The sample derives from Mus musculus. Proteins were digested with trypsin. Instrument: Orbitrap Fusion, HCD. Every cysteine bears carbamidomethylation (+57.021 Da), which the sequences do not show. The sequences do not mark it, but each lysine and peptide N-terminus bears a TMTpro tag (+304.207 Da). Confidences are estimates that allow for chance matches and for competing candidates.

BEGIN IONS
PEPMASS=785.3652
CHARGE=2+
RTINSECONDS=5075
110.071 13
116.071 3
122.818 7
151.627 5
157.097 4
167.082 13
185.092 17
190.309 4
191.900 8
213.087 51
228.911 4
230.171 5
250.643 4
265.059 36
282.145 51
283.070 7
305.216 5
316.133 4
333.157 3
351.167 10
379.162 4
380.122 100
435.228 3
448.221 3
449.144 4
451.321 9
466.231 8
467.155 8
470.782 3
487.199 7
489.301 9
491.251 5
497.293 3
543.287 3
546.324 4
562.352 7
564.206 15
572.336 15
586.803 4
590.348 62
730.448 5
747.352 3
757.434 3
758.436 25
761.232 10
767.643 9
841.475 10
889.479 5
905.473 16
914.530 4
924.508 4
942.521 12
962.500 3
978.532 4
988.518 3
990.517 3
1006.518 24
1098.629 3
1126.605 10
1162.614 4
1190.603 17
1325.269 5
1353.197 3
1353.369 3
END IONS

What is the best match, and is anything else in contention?
PSTPAM[+15.9949]TPSPS[+79.9663]P - confident, 99%

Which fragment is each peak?
ion	m/z
y_1	116.071
y_2-H3PO4	185.092
y_2-H2O	265.059
y_3-H3PO4	282.145
y_2	283.070
cleaved tag	305.216
int PAM[+15.9949]	316.133
y_3	380.122
y_4-H2O	449.144
y_5-H3PO4	466.231
y_4	467.155
b_2	489.301
a_3	562.352
y_5	564.206
b_3-H2O	572.336
b_3	590.348
b_5	758.436
b_6-CH4SO	841.475
b_6	905.473
b_7-CH4SO	942.521
a_7	978.532
b_7-H2O	988.518
b_7	1006.518
b_9-CH4SO	1126.605
a_9	1162.614
b_9	1190.603

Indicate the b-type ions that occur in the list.
b2, b3, b5, b6, b7 and b9.

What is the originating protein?
Copine-6 (Cpne6, Q9Z140), residues 546 to 557.

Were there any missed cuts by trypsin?
Missed cleavages: none.